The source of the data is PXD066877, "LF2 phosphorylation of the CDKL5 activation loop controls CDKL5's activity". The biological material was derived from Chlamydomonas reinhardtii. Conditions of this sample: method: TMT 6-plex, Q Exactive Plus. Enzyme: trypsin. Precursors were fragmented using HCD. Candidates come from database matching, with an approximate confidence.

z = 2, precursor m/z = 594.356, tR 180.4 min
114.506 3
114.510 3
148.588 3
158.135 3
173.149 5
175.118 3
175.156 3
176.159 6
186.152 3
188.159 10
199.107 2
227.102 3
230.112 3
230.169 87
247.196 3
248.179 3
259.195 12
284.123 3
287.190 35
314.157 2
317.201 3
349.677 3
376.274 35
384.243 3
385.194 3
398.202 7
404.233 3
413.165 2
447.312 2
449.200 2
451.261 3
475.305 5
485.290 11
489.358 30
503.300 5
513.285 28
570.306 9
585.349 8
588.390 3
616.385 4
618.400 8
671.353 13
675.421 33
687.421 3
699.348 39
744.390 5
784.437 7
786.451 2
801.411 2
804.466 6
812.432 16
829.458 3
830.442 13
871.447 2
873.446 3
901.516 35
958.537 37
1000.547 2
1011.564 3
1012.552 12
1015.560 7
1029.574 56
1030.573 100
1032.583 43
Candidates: {"(+229.16)-GPEGELK(+229.16)": 0.99}
Modified residues: a TMT 6/10/11-plex tag on the N-terminus and a TMT 6/10/11-plex tag on K7; Theoretical neutral mass: 1186.6963 Da; Explained intensity: 52%; Taxon: Chlamydomonas reinhardtii; Residues whose order the peaks leave open: none
Annotation:
230.17  intact tag
259.20  a1
284.12  int. PEG
287.19  b1
376.27  y1
384.24  b2
413.17  int. PEGE
451.26  y6^2
485.29  a3
489.36  y2
513.29  b3
570.31  b4
585.35  prec-H2O^2
618.40  y3
671.35  a5
675.42  y4
699.35  b5
784.44  a6
786.45  y5-H2O
804.47  y5
812.43  b6
901.52  y6